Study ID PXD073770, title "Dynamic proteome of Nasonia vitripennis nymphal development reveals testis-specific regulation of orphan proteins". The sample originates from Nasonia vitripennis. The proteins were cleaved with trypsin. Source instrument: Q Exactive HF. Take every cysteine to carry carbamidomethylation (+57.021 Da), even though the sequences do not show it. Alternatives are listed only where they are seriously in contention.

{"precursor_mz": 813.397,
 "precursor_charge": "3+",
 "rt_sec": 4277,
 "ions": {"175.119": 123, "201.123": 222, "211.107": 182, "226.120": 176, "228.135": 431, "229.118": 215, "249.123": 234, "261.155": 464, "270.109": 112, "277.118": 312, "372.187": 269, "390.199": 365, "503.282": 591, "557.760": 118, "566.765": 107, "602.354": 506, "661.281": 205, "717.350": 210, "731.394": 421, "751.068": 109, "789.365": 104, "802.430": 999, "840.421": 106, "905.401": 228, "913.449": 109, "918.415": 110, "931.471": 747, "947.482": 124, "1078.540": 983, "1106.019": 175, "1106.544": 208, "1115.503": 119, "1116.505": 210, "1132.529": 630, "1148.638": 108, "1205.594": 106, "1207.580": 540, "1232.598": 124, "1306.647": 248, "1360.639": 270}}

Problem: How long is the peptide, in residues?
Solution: A total of 21 residues.

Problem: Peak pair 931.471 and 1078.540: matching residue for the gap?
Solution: They sit 147.069 apart, and that matches phenylalanine (F) (residue mass 147.068).

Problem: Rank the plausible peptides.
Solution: INTNKPGDYEVEFEAEVLENK [secure, 99%]

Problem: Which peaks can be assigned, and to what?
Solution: 201.123 int EV-CO, 211.107 b2-NH3, 228.135 b2, 229.118 int EV, 249.123 int EF-CO, 261.155 y2, 270.109 int PGD, 277.118 int EF, 372.187 y3-H2O, 390.199 y3, 503.282 y4, 557.760 b10-H2O++, 566.765 b10++, 602.354 y5, 661.281 int PGDYEV, 731.394 y6, 802.430 y7, 840.421 b8, 931.471 y8, 1078.540 y9, 1106.019 y19++, 1115.503 b10-NH3, 1132.529 b10, 1207.580 y10, 1306.647 y11, 1360.639 b12

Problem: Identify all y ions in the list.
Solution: y2, y3, y4, y5, y6, y7, y8, y9, y10, y11 and y19.

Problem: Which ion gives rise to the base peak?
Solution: The ion y7 accounts for m/z 802.430: the last 7 residues (AEVLENK), charge 1+.

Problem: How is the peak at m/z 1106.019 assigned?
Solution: The annotation at m/z 1106.019 is y19++, which stands for the last 19 residues (TNKPGDYEVEFEAEVLENK), charge 2+.